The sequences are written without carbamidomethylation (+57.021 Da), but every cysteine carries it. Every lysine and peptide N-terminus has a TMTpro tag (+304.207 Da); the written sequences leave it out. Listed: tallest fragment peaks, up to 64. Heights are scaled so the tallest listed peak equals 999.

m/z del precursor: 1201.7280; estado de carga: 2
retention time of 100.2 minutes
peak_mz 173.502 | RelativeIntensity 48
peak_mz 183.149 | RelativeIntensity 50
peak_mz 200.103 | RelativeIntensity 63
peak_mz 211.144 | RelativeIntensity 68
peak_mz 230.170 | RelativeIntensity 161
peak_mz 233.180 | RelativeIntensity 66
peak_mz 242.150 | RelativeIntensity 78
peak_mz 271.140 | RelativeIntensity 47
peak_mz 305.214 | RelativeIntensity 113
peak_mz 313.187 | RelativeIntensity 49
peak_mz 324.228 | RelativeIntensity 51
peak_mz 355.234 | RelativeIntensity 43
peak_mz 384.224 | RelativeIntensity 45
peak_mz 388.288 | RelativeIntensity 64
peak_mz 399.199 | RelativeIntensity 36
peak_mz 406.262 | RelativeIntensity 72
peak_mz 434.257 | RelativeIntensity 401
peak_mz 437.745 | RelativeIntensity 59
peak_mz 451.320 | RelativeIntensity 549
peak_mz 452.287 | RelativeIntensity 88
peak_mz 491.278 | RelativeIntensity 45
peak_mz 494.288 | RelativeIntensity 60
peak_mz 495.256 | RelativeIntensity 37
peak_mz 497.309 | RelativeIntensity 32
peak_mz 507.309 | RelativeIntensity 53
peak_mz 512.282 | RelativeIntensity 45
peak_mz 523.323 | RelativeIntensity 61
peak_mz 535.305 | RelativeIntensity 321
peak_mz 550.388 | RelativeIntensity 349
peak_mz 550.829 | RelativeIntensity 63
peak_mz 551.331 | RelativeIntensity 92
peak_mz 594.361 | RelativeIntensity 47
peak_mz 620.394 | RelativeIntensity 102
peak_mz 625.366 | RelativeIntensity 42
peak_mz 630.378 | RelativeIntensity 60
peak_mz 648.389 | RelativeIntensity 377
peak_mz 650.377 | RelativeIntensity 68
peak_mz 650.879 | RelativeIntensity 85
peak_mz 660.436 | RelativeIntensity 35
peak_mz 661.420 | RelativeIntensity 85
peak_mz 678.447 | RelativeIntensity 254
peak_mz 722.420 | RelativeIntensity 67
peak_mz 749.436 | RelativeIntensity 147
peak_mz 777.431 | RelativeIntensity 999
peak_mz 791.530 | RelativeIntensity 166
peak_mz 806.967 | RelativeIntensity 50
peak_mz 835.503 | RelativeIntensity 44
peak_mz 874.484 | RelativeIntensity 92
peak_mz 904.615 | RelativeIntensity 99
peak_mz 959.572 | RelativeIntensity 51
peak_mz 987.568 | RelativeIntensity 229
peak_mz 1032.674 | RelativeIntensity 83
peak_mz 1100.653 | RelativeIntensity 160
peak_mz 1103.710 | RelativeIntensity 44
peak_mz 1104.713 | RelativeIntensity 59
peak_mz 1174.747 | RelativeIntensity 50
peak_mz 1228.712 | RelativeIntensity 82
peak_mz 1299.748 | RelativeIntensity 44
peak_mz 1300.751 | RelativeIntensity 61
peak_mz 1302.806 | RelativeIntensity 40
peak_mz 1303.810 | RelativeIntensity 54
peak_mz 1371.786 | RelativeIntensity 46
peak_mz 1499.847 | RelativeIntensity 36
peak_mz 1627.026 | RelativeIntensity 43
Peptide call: ETLEPLIQAAQLLQVK (prob. 99%)
Modifications: only the fixed ones | Formula: C97[13C]14H190N22[15N]4O31 | Theoretical neutral mass: 2401.4441 Da | Share of listed intensity explained: 83% | Protein: Unconventional myosin-Va (Myo5a, Q9QYF3) | Residues: 1715-1730 | Protein's organism: Rattus norvegicus | Precursor neutral mass: 2401.441 Da
Explained peaks:
y1: 451.320
y2: 550.388
y3: 678.447
y4: 791.530
y5: 904.615
y6: 1032.674
y7: 1103.710
y8: 1174.747
y9: 1302.806
b1: 434.257
b2: 535.305
b3: 648.389
b4: 777.431
b5: 874.484
b6: 987.568
b7: 1100.653
b8: 1228.712
b9: 1299.748
y3-H2O: 660.436
y3-NH3: 661.420
b3-H2O: 630.378
a1: 406.262
a2: 507.309
a3: 620.394
a4: 749.436
a6: 959.572
internal PL-CO: 183.149
internal QA: 200.103
internal PL: 211.144
internal IQ: 242.150
internal QAA: 271.140
internal IQA: 313.187
internal PLI: 324.228
internal LIQ: 355.234
internal IQAA: 384.224
internal QAAQ: 399.199
internal PLIQ: 452.287
internal PLIQA: 523.323
internal PLIQAA: 594.361
whole tag: 305.214
y7+i: 1104.713
b9+i: 1300.751
y9+i: 1303.810

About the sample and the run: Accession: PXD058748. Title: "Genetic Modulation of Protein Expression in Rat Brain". The sample was obtained from Rattus norvegicus. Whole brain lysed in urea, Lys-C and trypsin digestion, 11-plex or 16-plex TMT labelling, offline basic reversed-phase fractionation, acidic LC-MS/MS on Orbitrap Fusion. The proteins were cleaved with trypsin. Spectra from Orbitrap Fusion, fragmentation method HCD.